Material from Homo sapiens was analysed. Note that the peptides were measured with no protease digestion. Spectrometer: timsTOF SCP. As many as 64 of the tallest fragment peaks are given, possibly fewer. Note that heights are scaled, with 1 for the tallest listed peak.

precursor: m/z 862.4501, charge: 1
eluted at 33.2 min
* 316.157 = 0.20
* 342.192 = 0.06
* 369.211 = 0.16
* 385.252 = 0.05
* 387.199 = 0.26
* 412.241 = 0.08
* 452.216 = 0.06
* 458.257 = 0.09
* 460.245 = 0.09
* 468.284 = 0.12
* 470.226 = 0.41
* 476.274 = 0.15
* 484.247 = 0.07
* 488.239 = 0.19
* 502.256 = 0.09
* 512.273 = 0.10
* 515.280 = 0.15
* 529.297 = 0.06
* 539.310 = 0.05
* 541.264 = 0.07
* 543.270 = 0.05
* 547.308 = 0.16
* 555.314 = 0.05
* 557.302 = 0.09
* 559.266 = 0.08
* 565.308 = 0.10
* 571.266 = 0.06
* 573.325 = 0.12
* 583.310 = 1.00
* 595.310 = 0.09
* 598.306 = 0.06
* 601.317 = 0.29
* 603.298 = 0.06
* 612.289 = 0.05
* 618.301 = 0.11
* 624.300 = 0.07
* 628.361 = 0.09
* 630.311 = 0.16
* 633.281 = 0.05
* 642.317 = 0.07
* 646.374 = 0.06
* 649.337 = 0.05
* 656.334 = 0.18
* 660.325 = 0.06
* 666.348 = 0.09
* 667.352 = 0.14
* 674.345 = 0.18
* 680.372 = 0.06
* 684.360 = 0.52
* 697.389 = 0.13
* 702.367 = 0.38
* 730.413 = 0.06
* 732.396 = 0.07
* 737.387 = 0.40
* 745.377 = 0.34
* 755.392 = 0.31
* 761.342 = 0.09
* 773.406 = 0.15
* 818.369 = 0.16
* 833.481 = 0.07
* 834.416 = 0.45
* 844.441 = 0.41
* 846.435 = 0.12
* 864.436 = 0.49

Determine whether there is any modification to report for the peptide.
Negative.

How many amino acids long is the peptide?
9 amino acid residues.

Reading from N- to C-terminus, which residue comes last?
Alanine (A).

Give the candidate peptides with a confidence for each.
SEVATLTAA
Estimated confidence: 99%

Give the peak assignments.
316.157: b3; 385.252: int(VATL); 387.199: b4; 458.257: y5-H2O; 460.245: a5; 470.226: b5-H2O; 476.274: y5; 488.239: b5; 529.297: y6-H2O; 547.308: y6; 573.325: a6; 583.310: b6-H2O; 601.317: b6; 628.361: y7-H2O; 646.374: y7; 684.360: b7-H2O; 702.367: b7; 755.392: b8-H2O; 773.406: b8; 844.441: precursor-H2O

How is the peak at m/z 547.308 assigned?
What appears at m/z 547.308 is y6, namely the last 6 residues (ATLTAA), charge 1+.